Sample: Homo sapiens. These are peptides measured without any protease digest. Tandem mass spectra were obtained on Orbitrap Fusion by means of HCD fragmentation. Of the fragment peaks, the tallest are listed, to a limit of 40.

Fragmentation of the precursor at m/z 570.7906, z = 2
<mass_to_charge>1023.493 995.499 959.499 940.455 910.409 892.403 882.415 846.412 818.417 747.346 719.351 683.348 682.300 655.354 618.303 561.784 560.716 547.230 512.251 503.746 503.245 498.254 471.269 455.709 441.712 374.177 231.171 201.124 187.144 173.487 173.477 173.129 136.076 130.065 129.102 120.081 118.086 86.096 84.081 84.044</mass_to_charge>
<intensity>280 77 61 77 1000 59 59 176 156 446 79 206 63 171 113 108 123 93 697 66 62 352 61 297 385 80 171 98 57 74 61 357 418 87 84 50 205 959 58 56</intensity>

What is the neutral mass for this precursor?
(m/z − 1.00728) × 2 = 1139.567 Da.

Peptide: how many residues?
Residues: 9.

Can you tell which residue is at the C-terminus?
It is valine (V).

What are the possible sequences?
SLNRM(ox)EYIV, secure

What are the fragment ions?
- 910.409: b(7)
- 86.096: imm L/I
- 512.251: b(8)++
- 747.346: b(6)
- 136.076: imm Y
- 173.129: a(2)
- 455.709: b(7)++
- 1023.493: b(8)
- 683.348: b(6)-CH4SO
- 118.086: y(1)
- 846.412: b(7)-CH4SO
- 231.171: y(2)
- 618.303: b(5)
- 561.784: precursor-H2O++
- 201.124: b(2)
- 547.230: int NRM(ox)E
- 374.177: b(6)++
- 719.351: a(6)
- 995.499: a(8)
- 940.455: y(7)
- 503.746: b(8)-H2O++ 13C
- 503.245: b(8)-H2O++
- 959.499: b(8)-CH4SO
- 471.269: b(4)
- 892.403: b(7)-H2O
- 882.415: a(7)
- 84.044: imm E-H2O

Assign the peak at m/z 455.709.
Ion b(7)++ is the peak at m/z 455.709: the first 7 residues (SLNRMEY), charge 2+.

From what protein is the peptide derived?
Protein jagged-1 (JAG1, P78504), residues 1210 to 1218.

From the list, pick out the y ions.
y1, y2 and y7.

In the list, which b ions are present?
b2, b4, b5, b6, b7 and b8.